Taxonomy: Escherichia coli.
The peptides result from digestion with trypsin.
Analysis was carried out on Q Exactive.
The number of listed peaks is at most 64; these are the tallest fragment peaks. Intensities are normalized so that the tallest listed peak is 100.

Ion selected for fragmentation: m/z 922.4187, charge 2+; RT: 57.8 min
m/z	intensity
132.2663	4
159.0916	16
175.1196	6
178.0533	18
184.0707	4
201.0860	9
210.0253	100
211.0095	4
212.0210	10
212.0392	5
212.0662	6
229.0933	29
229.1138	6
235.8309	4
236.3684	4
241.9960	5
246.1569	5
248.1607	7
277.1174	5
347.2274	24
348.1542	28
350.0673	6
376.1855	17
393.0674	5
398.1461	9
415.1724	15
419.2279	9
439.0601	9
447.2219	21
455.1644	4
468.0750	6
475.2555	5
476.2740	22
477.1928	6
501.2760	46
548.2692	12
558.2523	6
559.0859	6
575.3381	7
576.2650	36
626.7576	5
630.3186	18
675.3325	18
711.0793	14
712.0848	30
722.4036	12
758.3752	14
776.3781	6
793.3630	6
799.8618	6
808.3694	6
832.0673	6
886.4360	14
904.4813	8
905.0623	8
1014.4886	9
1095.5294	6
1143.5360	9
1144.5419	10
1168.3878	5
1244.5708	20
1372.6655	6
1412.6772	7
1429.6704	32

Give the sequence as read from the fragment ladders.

The precursor's neutral mass is 1842.823 Da, given m/z 922.4187 and charge 2+.

Series: y; read from: C-terminus; start: water plus a proton (19.018):
y1 175.1196: +156.1018 = R
y2 246.1569: +71.0373 = A
y 501.2760: +255.1191 = an unresolved gap
y 630.3186: +129.0426 = E
y 758.3752: +128.0566 = Q
y 886.4360: +128.0608 = Q
y 1014.4886: +128.0526 = Q
y 1143.5360: +129.0474 = E
y 1244.5708: +101.0348 = T
y 1429.6704: +185.0996 = a gap consistent with A + N, or G + K, or G + Q
Step from the last y ion to MH+: 414.16 = an unresolved gap

b series, N-terminal residue first, counted from a proton (1.007):
b2 229.0933: +228.0860 = a gap consistent with M + P, or N + N
b3 415.1724: +186.0791 = W

These singly charged ions give only part of the sequence: {228.0860}W{185.0996}TEQQQE{255.1191}AR.

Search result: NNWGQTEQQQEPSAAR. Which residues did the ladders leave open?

Gap 228.0860 -> NN (228.086)
Gap 185.0996 -> GQ (185.080)
Gap 255.1191 -> PSA (255.122)
Calculated mass 1842.825 Da; observed 1842.823 Da.

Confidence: 0.99
Fragment assignments:
- 159.0916: Imm-W
- 175.1196: y1
- 212.0662: b2-NH3
- 229.0933: b2
- 246.1569: y2
- 398.1461: b3-NH3
- 415.1724: b3
- 455.1644: b4-NH3
- 501.2760: y5
- 630.3186: y6
- 758.3752: y7
- 799.8618: y14-NH3++
- 808.3694: y14++
- 886.4360: y8
- 1014.4886: y9
- 1143.5360: y10
- 1144.5419: y10 isotope
- 1244.5708: y11
- 1372.6655: y12
- 1429.6704: y13